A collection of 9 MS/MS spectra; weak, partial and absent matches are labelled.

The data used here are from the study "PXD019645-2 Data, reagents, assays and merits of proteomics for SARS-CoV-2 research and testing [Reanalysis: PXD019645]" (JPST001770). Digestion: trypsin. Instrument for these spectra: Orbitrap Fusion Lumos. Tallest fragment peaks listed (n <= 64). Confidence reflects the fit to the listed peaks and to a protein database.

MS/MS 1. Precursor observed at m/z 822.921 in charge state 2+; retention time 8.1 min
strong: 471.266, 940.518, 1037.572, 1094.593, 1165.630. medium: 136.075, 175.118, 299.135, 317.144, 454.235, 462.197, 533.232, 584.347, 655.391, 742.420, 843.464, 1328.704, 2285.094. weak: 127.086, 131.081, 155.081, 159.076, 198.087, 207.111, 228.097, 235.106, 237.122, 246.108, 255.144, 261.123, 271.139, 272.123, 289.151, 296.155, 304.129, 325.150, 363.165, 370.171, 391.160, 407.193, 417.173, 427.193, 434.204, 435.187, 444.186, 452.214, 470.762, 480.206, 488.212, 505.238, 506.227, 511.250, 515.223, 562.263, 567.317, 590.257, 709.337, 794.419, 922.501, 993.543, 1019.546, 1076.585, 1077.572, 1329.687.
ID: ASGTYAGPPTSALPAQR
P(correct): 99%
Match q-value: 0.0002
Marked peaks: 127.086 internal GP-CO, 131.081 a2, 136.075 imm. Y, 155.081 internal GP, 159.076 b2, 175.118 y1, 198.087 b3-H2O, 207.111 internal YA-CO, 228.097 internal SGT-H2O, 235.106 internal YA, 246.108 internal SGT, 289.151 a4, 299.135 b4-H2O, 317.144 b4, 452.214 a5, 454.235 y4-NH3, 462.197 b5-H2O, 470.762 y9++, 471.266 y4, 480.206 b5, 533.232 b6-H2O, 567.317 y5-NH3, 584.347 y5, 590.257 b7-H2O, 655.391 y6, 742.420 y7, 843.464 y8, 922.501 y9-H2O, 940.518 y9, 1037.572 y10, 1076.585 y11-H2O, 1077.572 y11-NH3, 1094.593 y11, 1165.630 y12, 1328.704 y13

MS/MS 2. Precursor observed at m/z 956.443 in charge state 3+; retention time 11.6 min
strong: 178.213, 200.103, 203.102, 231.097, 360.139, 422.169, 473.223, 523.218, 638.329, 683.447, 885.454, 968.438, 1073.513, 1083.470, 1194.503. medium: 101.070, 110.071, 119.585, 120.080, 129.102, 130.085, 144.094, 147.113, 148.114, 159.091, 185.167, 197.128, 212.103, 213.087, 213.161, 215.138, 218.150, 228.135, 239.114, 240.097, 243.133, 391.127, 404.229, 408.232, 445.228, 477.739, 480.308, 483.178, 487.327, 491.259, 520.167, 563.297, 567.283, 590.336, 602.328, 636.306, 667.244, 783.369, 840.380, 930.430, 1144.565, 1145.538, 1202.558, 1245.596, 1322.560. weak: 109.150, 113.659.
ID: HTGPGLLSM(+15.99)ANSGPNTNGSQFFLTC(+57.02)DK
P(correct): 90%
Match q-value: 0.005
Marked peaks: 101.070 imm. Q, 110.071 imm. H, 120.080 imm. F, 129.102 y1-H2O, 130.085 y1-NH3, 147.113 y1, 239.114 b2, 422.169 y3, 523.218 y4, 563.297 b6, 636.306 y5, 783.369 y6, 930.430 y7, 1145.538 y9, 1202.558 y10

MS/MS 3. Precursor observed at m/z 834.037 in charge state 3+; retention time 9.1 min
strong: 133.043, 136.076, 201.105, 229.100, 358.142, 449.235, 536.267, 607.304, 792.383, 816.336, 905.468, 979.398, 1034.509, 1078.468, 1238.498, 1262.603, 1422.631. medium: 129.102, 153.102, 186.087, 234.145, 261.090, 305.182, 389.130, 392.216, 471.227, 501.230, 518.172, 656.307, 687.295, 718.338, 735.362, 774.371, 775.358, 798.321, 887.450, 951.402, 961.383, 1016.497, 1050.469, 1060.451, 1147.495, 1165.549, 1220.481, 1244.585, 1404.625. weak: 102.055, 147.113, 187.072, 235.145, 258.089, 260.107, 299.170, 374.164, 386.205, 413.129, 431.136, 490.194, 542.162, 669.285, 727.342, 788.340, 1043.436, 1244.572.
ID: KQEDGEEYVC(+57.02)PMELGQASGSASK
P(correct): 95%
Other contenders: KQEDGEEYVC(+57.02)PMELGQASGGTSK (5%)
More than one peptide fits the precursor and some of the fragments.
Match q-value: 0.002
Marked peaks, taking the likeliest candidate: 102.055 imm. E, 129.102 y1-H2O, 133.043 imm. C(cam), 136.076 imm. Y, 147.113 y1, 186.087 internal GQ, 187.072 internal GE, 201.105 internal PM-CO, 229.100 internal PM, 234.145 y2, 258.089 internal C(+57.02)P, 260.107 internal VC(+57.02), 261.090 internal ME, 299.170 internal LGQ, 305.182 y3, 358.142 internal PME, 386.205 b3, 389.130 internal C(+57.02)PM, 392.216 y4, 449.235 y5, 471.227 internal PMEL, 501.230 b4, 518.172 internal C(+57.02)PME, 536.267 y6, 607.304 y7, 656.307 internal PMELGQ, 669.285 b6-H2O, 687.295 b6, 718.338 y8-NH3, 735.362 y8, 774.371 y9-H2O, 775.358 y9-NH3, 788.340 a7, 792.383 y9, 798.321 b13++, 816.336 b7, 887.450 y10-H2O, 905.468 y10, 951.402 a8, 961.383 b8-H2O, 979.398 b8, 1016.497 y11-H2O, 1034.509 y11, 1050.469 a9, 1060.451 b9-H2O, 1078.468 b9, 1165.549 y12, 1220.481 b10-H2O, 1238.498 b10, 1244.585 y13-H2O, 1262.603 y13, 1404.625 y14-H2O, 1422.631 y14

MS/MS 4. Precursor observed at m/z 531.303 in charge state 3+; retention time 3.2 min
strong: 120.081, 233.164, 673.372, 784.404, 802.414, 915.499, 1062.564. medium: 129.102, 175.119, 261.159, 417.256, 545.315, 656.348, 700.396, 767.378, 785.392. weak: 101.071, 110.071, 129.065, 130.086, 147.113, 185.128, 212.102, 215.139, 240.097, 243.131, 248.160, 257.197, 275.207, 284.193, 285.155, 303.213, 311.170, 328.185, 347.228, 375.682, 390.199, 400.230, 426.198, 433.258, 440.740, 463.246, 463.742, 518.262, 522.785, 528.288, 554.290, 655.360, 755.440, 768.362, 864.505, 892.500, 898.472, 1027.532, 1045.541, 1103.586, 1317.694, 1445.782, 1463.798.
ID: KGVQLQTHPNVDKK
P(correct): 90%
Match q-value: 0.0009
Marked peaks: 101.071 imm. Q, 110.071 imm. H, 129.102 y1-H2O, 130.086 y1-NH3, 147.113 y1, 257.197 a3, 275.207 y2, 700.396 y6, 755.440 b7, 864.505 a8, 892.500 b8, 1103.586 b10, 1317.694 b12, 1445.782 b13, 1463.798 y13

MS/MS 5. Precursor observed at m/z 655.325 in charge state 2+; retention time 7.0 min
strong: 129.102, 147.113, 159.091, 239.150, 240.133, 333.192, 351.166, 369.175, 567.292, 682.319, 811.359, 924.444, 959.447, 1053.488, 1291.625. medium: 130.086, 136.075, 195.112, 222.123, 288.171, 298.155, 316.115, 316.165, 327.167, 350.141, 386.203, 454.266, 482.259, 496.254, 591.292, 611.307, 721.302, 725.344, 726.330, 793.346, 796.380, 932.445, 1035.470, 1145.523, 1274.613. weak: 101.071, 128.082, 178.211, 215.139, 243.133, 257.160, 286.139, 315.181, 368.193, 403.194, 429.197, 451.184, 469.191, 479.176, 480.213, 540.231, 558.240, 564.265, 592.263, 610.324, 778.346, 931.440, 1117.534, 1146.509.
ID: QKELEDAYWK
P(correct): 99%
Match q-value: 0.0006
Marked peaks: 101.071 a1, 129.102 y1-H2O, 130.086 y1-NH3, 136.075 imm. Y, 147.113 y1, 159.091 imm. W, 215.139 internal EL-CO, 239.150 b2-H2O, 240.133 b2-NH3, 243.133 internal EL, 257.160 b2, 315.181 y2-H2O, 316.115 internal EDA, 316.165 y2-NH3, 333.192 y2, 368.193 b3-H2O, 369.175 b3-NH3, 386.203 b3, 429.197 internal LEDA, 479.176 internal EDAY, 482.259 b4-NH3, 496.254 y3, 567.292 y4, 591.292 y9++, 610.324 b5-H2O, 611.307 b5-NH3, 682.319 y5, 725.344 b6-H2O, 726.330 b6-NH3, 793.346 y6-H2O, 796.380 b7-H2O, 811.359 y6, 924.444 y7, 959.447 b8-H2O, 1035.470 y8-H2O, 1053.488 y8, 1145.523 b9-H2O, 1146.509 b9-NH3

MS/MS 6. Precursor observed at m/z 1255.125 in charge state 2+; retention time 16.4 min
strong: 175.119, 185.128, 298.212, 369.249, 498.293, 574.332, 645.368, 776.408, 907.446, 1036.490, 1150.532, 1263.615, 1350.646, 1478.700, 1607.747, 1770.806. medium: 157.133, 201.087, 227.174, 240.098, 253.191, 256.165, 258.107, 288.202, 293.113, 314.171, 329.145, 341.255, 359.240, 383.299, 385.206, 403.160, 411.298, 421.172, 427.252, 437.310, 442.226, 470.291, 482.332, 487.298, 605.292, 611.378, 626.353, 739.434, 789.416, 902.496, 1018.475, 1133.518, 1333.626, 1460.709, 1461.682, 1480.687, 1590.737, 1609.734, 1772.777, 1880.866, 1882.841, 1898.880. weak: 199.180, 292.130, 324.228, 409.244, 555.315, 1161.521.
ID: LAILAEQYEQSINEMMASQALR
P(correct): 99%
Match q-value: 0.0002
Marked peaks: 157.133 a2, 175.119 y1, 185.128 b2, 199.180 internal IL-CO, 201.087 internal AE, 227.174 internal IL, 240.098 internal EQ-H2O, 258.107 internal EQ, 288.202 y2, 292.130 internal QY, 293.113 internal YE, 298.212 b3, 314.171 internal LAE, 329.145 internal AEQ, 359.240 y3, 369.249 internal AILA, 383.299 a4, 403.160 internal EQY-H2O, 411.298 b4, 421.172 internal EQY, 427.252 internal ILAE, 442.226 internal LAEQ, 482.332 b5, 487.298 y4, 574.332 y5, 611.378 b6, 645.368 y6, 739.434 b7, 776.408 y7, 902.496 b8, 907.446 y8, 1018.475 y9-H2O, 1036.490 y9, 1150.532 y10, 1263.615 y11, 1333.626 y12-NH3, 1350.646 y12, 1460.709 y13-H2O, 1461.682 y13-NH3, 1478.700 y13, 1607.747 y14, 1770.806 y15, 1880.866 y16-H2O, 1898.880 y16

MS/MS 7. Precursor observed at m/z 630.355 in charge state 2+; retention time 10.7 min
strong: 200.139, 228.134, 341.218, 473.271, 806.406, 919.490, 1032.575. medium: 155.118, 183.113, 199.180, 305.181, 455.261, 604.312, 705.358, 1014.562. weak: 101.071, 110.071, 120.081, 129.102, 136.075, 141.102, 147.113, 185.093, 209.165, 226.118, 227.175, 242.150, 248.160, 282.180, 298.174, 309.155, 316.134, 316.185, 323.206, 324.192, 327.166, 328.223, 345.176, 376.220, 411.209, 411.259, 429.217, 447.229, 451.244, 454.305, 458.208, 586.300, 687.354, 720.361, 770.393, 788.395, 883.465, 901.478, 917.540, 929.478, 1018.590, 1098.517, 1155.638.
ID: NIILTTMPAGTK
P(correct): 99%
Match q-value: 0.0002
Marked peaks: 129.102 y1-H2O, 147.113 y1, 199.180 internal II-CO, 200.139 a2, 226.118 internal PAG, 227.175 internal II, 228.134 b2, 248.160 y2, 298.174 internal LTT-H2O, 305.181 y3, 316.185 internal LTT, 323.206 b3-H2O, 324.192 b3-NH3, 327.166 internal PAGT, 328.223 internal ILT, 341.218 b3, 376.220 y4, 447.229 internal LTTM, 451.244 y9-H2O++, 454.305 b4, 455.261 y5-H2O, 473.271 y5, 586.300 y6-H2O, 604.312 y6, 687.354 y7-H2O, 705.358 y7, 788.395 y8-H2O, 806.406 y8, 901.478 y9-H2O, 919.490 y9, 1014.562 y10-H2O, 1032.575 y10

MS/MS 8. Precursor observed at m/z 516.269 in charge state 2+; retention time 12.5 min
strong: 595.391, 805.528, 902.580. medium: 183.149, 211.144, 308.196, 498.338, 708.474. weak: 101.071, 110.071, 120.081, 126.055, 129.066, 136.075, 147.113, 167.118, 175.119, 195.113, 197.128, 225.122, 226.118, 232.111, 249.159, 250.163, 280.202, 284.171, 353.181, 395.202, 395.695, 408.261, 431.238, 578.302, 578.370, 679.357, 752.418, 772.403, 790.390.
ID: (-17.03)-QLQTFFHK
P(correct): 80%
Other contenders: (-17.03)-QIQTFFHK (10%)
The I/L forms fit the peaks equally well.
Marked peaks, taking the likeliest candidate: 101.071 imm. Q, 110.071 imm. H, 120.081 imm. F, 147.113 y1, 197.128 a2, 225.122 b2, 284.171 y2, 353.181 b3, 395.202 y6-H2O++, 395.695 y6-NH3++, 431.238 y3, 578.302 y4, 679.357 y5, 790.390 y6-NH3

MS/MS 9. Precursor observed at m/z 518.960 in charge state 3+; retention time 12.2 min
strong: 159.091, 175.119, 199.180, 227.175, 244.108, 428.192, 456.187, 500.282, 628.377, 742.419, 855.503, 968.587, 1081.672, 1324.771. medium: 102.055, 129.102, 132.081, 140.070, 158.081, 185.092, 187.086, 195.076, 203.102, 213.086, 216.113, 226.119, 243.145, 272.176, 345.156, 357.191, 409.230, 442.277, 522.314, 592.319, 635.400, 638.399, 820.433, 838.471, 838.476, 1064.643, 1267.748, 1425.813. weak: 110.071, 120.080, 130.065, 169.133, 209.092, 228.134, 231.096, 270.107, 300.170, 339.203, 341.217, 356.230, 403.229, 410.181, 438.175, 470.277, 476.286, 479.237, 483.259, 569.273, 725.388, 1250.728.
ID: ETGWLLLNKPLDR
P(correct): 99%
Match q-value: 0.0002
Marked peaks: 102.055 a1, 159.091 imm. W, 175.119 y1, 199.180 internal LL-CO, 203.102 a2, 213.086 b2-H2O, 216.113 internal GW-CO, 227.175 internal LL, 228.134 internal LN, 231.096 b2, 243.145 internal NK, 244.108 internal GW, 270.107 b3-H2O, 272.176 internal WL-CO, 300.170 internal WL, 341.217 internal LLN, 345.156 internal TGW, 356.230 internal LNK, 357.191 internal GWL, 403.229 y3, 456.187 b4-H2O, 470.277 internal GWLL, 476.286 y8-NH3++, 483.259 y4-NH3, 500.282 y4, 569.273 b5-H2O, 628.377 y5, 725.388 y6-NH3, 742.419 y6, 838.476 y7-NH3, 855.503 y7, 968.587 y8, 1064.643 y9-NH3, 1081.672 y9, 1250.728 y10-NH3, 1267.748 y10, 1324.771 y11, 1425.813 y12